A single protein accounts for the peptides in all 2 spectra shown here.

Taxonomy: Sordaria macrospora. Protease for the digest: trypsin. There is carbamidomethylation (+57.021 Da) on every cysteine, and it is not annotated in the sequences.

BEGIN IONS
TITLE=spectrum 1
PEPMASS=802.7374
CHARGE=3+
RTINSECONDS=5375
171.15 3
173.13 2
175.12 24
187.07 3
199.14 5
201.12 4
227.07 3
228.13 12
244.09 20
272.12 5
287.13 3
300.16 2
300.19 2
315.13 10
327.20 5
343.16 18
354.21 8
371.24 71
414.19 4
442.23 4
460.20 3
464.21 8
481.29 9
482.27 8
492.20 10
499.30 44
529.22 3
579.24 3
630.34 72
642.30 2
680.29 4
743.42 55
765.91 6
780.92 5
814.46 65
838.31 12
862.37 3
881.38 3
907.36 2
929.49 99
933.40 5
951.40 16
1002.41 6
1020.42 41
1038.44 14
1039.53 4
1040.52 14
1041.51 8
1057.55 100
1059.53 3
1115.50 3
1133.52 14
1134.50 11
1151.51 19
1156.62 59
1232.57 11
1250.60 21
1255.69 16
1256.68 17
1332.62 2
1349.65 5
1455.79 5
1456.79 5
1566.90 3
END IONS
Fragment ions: y1 +R 175.12, y3 +PV 371.24, y4 +Q 499.30, y5 +M 630.34, y6 +L 743.42, y7 +A 814.46, y8 +D 929.49, y9 +Q 1057.55, y10 +V 1156.62, y11 +V 1255.69, y13 +SI 1455.79, y19++ 1039.53, b3 +AAE 272.12, b5 +GY 492.20, b6 +S 579.24, b9 +GSD 838.31, b10 +I 951.40, b11 +S 1038.44, b12 +I 1151.51, b13 +V 1250.60, b14 +V 1349.65, y3-NH3 354.21, y4-H2O 481.29, y4-NH3 482.27, y9-NH3 1040.52, y20-NH3++ 1059.53, b10-H2O 933.40, b11-H2O 1020.42, b12-H2O 1133.52, b13-H2O 1232.57, int VV-CO 171.15, int IS-CO 173.13, int EG 187.07, int VV 199.14, int IS 201.12, int VQ 228.13, int QD 244.09, int DAL 300.16, int SIV 300.19, int QDA 315.13, int VVQ 327.20, int VQD 343.16, int VQDA 414.19, int VVQD 442.23, y13 isotope 1456.79
Hits:
#1 AAEGYSGSDISIVVQDALMQPVR (99%)

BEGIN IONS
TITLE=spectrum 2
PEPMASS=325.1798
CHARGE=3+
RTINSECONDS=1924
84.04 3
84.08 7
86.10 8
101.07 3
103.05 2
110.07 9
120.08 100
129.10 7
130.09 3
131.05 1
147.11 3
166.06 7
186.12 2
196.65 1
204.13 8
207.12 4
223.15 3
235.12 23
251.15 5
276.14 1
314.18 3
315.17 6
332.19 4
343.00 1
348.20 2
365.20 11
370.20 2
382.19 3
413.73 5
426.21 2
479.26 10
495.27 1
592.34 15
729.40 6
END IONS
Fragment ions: y1 +K 147.11, y2 +G 204.13, y3 +Q 332.19, y4 +F 479.26, y5 +L 592.34, y6 +H 729.40, y6++ 365.20, y7++ +P 413.73, b3 +FPH 382.19, b4 +L 495.27, y1-H2O 129.10, y1-NH3 130.09, y2-H2O 186.12, y3-H2O 314.18, y3-NH3 315.17, int PH-CO 207.12, int HL-CO 223.15, int PH 235.12, int HL 251.15, int FQ 276.14, int PHL 348.20, imm. Q-NH3 84.04, imm. K-NH3 84.08, imm. L/I 86.10, imm. Q 101.07, imm. H 110.07, imm. F 120.08
Hits:
#1 FPHLFQGK (99%)

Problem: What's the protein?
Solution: vesicle-fusing ATPase (SMACR_07470, A0A8S8ZIG2).

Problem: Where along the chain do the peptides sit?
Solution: FPHLFQGK (161-168), AAEGYSGSDISIVVQDALMQPVR (336-358).

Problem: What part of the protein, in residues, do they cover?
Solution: 7% of the protein: 31 of 441 residues.